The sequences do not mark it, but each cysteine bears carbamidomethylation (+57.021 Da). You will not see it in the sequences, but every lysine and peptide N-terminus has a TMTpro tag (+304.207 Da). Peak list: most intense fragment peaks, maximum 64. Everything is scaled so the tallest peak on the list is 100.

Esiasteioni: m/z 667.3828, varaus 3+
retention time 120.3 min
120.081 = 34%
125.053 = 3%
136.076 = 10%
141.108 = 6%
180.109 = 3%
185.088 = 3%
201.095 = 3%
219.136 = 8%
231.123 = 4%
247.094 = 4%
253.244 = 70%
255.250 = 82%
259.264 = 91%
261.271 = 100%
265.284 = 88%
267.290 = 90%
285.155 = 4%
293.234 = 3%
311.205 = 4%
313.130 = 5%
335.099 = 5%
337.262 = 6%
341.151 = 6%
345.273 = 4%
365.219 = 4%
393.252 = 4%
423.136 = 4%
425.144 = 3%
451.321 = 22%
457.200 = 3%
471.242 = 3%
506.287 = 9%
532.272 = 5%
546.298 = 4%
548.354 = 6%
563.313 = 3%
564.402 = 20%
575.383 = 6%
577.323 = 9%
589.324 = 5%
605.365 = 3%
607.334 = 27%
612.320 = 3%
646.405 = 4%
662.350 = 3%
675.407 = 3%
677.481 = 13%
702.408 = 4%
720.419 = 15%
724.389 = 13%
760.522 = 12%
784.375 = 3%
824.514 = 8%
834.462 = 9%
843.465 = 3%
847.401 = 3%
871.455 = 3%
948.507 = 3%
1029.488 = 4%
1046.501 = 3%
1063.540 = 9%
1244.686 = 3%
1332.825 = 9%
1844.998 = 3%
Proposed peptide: SNTLNNDIM[Oxidation]LIK - confident
Elemental formula: C74[13C]14H152N18[15N]4O27S; Matched intensity: 18%; Backbone bonds with an ion: 10 of 11; Taxon: Bos taurus; Residues whose order the peaks leave open: S1-N2
Annotated peaks: y1 451.321, b2 506.287, y2 564.402, b3-H2O 589.324, b3 607.334, y3 677.481, b4-H2O 702.408, b4 720.419, y4-CH4SO 760.522, y4 824.514, b5 834.462, b6 948.507, b7-NH3 1046.501, b7 1063.540

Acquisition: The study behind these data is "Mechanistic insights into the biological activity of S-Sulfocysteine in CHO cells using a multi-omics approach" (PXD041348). This sample is of Cricetulus griseus origin. Recorded for this sample: run type: fraction series; strain: CHO-K1 GS; material: cells; extract: tryptic peptides, high pH reversed-phase fraction; fraction: fraction 3. Enzyme used for proteolysis: trypsin. Instrument: timsTOF Pro.